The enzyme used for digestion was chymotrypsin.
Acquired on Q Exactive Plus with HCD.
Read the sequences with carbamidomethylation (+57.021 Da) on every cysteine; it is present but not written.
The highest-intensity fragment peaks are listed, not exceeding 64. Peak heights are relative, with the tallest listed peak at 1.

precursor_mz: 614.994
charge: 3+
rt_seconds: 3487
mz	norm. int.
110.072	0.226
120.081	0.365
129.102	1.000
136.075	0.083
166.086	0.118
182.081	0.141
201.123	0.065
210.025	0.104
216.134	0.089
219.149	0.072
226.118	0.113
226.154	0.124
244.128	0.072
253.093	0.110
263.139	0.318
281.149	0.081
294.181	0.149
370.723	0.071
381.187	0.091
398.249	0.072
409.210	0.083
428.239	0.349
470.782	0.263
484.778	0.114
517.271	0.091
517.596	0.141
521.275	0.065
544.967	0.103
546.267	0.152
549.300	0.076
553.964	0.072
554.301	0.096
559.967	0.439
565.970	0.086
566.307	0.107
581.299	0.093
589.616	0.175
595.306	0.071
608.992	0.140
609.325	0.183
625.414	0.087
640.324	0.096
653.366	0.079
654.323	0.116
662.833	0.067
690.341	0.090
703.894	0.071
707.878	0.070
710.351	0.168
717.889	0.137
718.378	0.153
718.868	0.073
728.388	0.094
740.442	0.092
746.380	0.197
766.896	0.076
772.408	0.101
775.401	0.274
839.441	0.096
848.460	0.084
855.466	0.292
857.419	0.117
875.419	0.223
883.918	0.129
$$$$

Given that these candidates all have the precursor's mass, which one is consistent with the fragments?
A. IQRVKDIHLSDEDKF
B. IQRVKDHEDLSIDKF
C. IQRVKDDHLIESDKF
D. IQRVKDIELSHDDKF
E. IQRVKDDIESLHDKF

The peptide is IQRVKDDIESLHDKF (E). The counts of b and y ions that match are 11 for A, 11 for B, 12 for C, 10 for D and 17 for E.

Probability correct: 99%
Fragment matches: 166.09 = y1 | 294.18 = y2 | 409.21 = y3 | 546.27 = y4 | 746.38 = y6 | 875.42 = y7 | 398.25 = b3 | 625.41 = b5 | 740.44 = b6 | 370.72 = b6^2 | 855.47 = b7 | 428.24 = b7^2 | 484.78 = b8^2 | 549.30 = b9^2 | 717.89 = b12^2 | 775.40 = b13^2 | 839.44 = b14^2 | 857.42 = y7-18 | 608.99 = p-18^3 | 609.33 = p-17^3 | 381.19 = internal HDK | 110.07 = immonium H | 120.08 = immonium F